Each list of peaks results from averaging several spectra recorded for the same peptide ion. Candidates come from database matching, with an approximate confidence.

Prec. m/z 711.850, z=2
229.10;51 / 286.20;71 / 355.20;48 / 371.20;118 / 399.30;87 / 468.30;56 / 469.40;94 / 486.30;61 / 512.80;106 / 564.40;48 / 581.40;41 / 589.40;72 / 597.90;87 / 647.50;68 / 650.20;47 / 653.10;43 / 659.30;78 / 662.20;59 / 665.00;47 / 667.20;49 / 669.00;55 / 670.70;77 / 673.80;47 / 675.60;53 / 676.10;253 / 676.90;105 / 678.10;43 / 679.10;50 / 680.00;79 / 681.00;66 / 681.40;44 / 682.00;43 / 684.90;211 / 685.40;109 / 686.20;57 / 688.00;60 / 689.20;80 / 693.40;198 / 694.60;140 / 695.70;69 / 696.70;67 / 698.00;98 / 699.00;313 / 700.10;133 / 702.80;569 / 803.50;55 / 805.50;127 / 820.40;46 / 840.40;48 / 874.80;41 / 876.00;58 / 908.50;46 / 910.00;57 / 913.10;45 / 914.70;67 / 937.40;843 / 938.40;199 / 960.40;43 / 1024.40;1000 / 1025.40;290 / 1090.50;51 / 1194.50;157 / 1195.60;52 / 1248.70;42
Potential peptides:
1. VEGISPEFM[Oxidation]LER, high
Modified residues: oxidation on M9 | Monoisotopic mass: 1421.6861 Da | Share of listed intensity explained: 54% | Cleavages seen: 6 of 11 | Protein's organism: Schizosaccharomyces pombe | Order not fixed by the main ion series: V1-E2, G3-I4, E7-F8, M9-E11
Peak annotations: b2 = 229.10; a4 = 371.20; b4 = 399.30; b5-H2O = 468.30; y7^2 = 469.40; b5 = 486.30; y8^2 = 512.80; y4 = 564.40; y10^2 = 597.90; y5-H2O = 693.40; p-H2O^2 = 702.80; y6 = 840.40; y7 = 937.40; y7 M+1 = 938.40; y8 = 1024.40; y8 M+1 = 1025.40; y10 = 1194.50; y10 M+1 = 1195.60; b11 = 1248.70

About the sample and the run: Taxon: Schizosaccharomyces pombe. The fragmentation method was CID. Expect fragment mass errors of up to 0.5 m/z.